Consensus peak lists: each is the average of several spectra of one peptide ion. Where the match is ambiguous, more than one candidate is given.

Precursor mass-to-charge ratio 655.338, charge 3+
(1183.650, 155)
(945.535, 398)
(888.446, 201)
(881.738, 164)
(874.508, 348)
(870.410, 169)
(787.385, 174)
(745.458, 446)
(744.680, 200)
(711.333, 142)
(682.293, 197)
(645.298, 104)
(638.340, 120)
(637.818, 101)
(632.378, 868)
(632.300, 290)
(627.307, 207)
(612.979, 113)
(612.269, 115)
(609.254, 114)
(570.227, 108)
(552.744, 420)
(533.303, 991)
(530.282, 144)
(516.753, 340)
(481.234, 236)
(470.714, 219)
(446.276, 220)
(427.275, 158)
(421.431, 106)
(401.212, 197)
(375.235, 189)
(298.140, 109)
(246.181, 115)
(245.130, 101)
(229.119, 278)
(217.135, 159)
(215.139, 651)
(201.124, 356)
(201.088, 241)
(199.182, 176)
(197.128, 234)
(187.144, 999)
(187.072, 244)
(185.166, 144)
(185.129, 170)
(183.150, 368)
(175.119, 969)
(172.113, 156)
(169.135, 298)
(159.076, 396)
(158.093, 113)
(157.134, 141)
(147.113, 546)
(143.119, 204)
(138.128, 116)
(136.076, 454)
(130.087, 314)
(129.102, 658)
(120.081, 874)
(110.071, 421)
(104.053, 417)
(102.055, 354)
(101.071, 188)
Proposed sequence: TLVESAGETMAEIVSAVTR (prob. 99%)
Theoretical neutral mass: 1962.9932 Da | Share of listed intensity explained: 42% | Organism: Escherichia coli
Ion assignments: {"102.055": "imm E", "104.053": "imm M", "158.093": "y_1-17", "175.119": "y_1", "187.144": "a_2", "197.128": "b_2-18", "215.139": "b_2", "375.235": "y_3", "446.276": "y_4", "530.282": "b_5", "533.303": "y_5", "632.378": "y_6", "745.458": "y_7", "787.385": "b_8", "870.410": "b_9-18", "874.508": "y_8", "888.446": "b_9", "945.535": "y_9"}

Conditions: Species: Escherichia coli. MS/MS fragmentation: HCD.